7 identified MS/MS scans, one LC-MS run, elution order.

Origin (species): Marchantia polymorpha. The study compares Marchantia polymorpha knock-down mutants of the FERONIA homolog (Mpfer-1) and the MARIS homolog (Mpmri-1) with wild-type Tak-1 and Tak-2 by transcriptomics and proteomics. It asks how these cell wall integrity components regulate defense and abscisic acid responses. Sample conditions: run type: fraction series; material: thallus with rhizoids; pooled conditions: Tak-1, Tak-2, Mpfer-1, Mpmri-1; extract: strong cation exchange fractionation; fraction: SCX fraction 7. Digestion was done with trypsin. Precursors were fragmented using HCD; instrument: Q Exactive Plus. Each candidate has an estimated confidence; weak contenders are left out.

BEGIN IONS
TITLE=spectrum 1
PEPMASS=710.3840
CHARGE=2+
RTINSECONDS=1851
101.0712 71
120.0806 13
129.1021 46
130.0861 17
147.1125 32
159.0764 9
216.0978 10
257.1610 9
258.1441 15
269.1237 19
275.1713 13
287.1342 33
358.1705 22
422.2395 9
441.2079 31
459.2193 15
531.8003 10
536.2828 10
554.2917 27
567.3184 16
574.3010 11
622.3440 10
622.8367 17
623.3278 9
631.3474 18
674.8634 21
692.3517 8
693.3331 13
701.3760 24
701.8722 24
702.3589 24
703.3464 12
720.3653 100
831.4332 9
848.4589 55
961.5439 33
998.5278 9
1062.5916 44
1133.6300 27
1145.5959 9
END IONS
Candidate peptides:
- ASQATIKPSNFQK (confidence 99%)
Identified fragments: Q immonium 101.0712, F immonium 120.0806, y1-H2O 129.1021, y1-NH3 130.0861, y1 147.1125, b2 159.0764, internal SQ 216.0978, y2-H2O 257.1610, y2-NH3 258.1441, b3-H2O 269.1237, y2 275.1713, b3 287.1342, b4 358.1705, y3 422.2395, b5-H2O 441.2079, b5 459.2193, y9(2+) 531.8003, y4 536.2828, b6-H2O 554.2917, y10(2+) 567.3184, y11-H2O(2+) 622.3440, y11-NH3(2+) 622.8367, y11(2+) 631.3474, y12(2+) 674.8634, p-H2O(2+) 701.3760, p-NH3(2+) 701.8722, y6-H2O 702.3589, y6-NH3 703.3464, y6 720.3653, y7-NH3 831.4332, y7 848.4589, y8 961.5439, b10 998.5278, y9 1062.5916, y10 1133.6300, b11 1145.5959

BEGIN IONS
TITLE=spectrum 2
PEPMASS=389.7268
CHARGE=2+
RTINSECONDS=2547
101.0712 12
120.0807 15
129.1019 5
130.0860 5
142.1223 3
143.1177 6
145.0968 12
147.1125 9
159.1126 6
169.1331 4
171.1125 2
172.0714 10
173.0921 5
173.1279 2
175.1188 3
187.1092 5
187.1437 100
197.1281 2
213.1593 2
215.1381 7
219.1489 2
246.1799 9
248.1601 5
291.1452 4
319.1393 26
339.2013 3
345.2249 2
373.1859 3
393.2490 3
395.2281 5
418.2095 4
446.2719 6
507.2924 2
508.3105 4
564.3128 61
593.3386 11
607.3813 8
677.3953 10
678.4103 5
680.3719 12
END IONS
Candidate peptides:
- TLGNFVK (confidence 99%)
Identified fragments: F immonium 120.0807, y1-H2O 129.1019, y1-NH3 130.0860, internal LG-CO 143.1177, y1 147.1125, internal LG 171.1125, internal GN 172.0714, a2 187.1437, b2-H2O 197.1281, b2 215.1381, y2 246.1799, internal GNF 319.1393, y6(2+) 339.2013, y3 393.2490, internal GNFV 418.2095, y4 507.2924, y5 564.3128, y6 677.3953

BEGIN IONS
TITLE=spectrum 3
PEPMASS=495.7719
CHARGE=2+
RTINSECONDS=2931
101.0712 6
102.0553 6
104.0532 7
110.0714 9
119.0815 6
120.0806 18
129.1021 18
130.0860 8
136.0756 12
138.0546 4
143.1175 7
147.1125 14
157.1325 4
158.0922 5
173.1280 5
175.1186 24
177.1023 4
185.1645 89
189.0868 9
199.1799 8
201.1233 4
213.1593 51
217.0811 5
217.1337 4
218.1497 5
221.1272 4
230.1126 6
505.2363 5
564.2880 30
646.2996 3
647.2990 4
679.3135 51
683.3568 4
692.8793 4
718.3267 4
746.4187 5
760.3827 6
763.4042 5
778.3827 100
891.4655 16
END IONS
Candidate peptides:
- VLVDQNFR (confidence 99%)
Identified fragments: Q immonium 101.0712, F immonium 120.0806, y1-NH3 158.0922, y1 175.1186, a2 185.1645, b2 213.1593, y4 564.2880, y5 679.3135, y6 778.3827, y7 891.4655

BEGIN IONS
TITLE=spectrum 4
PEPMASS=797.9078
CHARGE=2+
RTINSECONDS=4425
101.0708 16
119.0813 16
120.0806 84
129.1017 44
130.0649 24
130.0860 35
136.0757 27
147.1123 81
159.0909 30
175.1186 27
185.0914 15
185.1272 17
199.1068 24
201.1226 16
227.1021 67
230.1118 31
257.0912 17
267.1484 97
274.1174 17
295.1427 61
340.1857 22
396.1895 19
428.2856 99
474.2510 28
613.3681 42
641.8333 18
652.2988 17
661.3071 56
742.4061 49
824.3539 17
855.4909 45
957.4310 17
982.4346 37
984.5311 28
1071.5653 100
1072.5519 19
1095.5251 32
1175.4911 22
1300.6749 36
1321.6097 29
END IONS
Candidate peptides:
- FFTQSEIEGQPALK (confidence 99%)
Identified fragments: Q immonium 101.0708, F immonium 120.0806, y1-H2O 129.1017, y1-NH3 130.0860, y1 147.1123, internal AL 185.1272, internal TQ 230.1118, a2 267.1484, b2 295.1427, b3 396.1895, y4 428.2856, y6 613.3681, y12-H2O(2+) 641.8333, y7 742.4061, y8 855.4909, y9 984.5311, y10 1071.5653, y12 1300.6749

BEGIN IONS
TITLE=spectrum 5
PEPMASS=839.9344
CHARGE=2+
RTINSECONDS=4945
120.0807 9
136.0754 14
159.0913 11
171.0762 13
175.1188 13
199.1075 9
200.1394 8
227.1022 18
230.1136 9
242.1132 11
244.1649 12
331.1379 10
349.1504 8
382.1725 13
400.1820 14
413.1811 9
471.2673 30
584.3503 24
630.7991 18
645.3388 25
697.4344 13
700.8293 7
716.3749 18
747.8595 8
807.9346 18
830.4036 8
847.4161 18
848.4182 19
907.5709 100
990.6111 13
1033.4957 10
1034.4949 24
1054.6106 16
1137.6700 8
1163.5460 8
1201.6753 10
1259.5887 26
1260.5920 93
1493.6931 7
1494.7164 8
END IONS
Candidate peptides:
- YANEFM[+15.9949]PIILPQAR (confidence 99%)
Identified fragments: F immonium 120.0807, Y immonium 136.0754, y1 175.1188, b3-H2O 331.1379, b3 349.1504, y4 471.2673, y5 584.3503, y6 697.4344, p-CH4SO(2+) 807.9346, y8 907.5709, y9-CH4SO 990.6111, y9 1054.6106, y10-CH4SO 1137.6700, y10 1201.6753

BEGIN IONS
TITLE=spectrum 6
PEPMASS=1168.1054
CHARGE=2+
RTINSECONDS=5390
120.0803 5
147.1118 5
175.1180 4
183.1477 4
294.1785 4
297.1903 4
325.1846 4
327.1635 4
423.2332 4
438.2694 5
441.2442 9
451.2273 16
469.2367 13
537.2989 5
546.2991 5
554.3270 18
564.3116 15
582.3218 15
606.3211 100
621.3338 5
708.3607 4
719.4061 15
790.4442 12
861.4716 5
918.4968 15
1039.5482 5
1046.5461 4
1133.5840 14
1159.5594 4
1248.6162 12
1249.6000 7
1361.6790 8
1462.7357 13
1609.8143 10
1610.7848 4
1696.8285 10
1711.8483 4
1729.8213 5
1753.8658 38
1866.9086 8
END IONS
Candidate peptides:
- GSGGPLLGSFTLDSQGAALPSQFK (confidence 99%)
Identified fragments: F immonium 120.0803, y1 147.1118, y2 294.1785, internal GGPL 325.1846, a6 441.2442, b6-H2O 451.2273, b6 469.2367, a7 554.3270, b7-H2O 564.3116, b7 582.3218, y5 606.3211, b8-H2O 621.3338, b9-H2O 708.3607, y6 719.4061, y7 790.4442, y8 861.4716, y9 918.4968, y10 1046.5461, y11 1133.5840, p-NH3(2+) 1159.5594, y12 1248.6162, y13 1361.6790, y14 1462.7357, y15 1609.8143, y16 1696.8285, b19-H2O 1711.8483, y17 1753.8658, y18 1866.9086

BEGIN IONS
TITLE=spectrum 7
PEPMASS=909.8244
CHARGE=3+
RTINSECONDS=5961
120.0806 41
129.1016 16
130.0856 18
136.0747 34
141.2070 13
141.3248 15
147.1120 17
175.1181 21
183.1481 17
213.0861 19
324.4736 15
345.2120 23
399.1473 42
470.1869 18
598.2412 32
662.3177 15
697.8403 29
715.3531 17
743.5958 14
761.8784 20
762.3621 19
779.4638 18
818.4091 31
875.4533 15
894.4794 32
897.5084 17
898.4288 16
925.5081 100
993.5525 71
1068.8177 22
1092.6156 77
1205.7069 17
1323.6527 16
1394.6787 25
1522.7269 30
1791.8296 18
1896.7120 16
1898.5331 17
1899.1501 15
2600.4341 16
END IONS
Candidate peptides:
- VDRVTSGPLPDADAQLVVDALTTFVK (confidence 90%)
Identified fragments: F immonium 120.0806, y1-H2O 129.1016, y1-NH3 130.0856, y1 147.1120, internal PD 213.0861, internal PDAD 399.1473, internal PDADA 470.1869, internal PDADAQ 598.2412, b13(2+) 662.3177, b14(2+) 697.8403, b7 715.3531, b15(2+) 761.8784, y7 779.4638, b16(2+) 818.4091, y8 894.4794, a9 897.5084, b9 925.5081, y9 993.5525, y10 1092.6156, y11 1205.7069, b13 1323.6527, b14 1394.6787, b15 1522.7269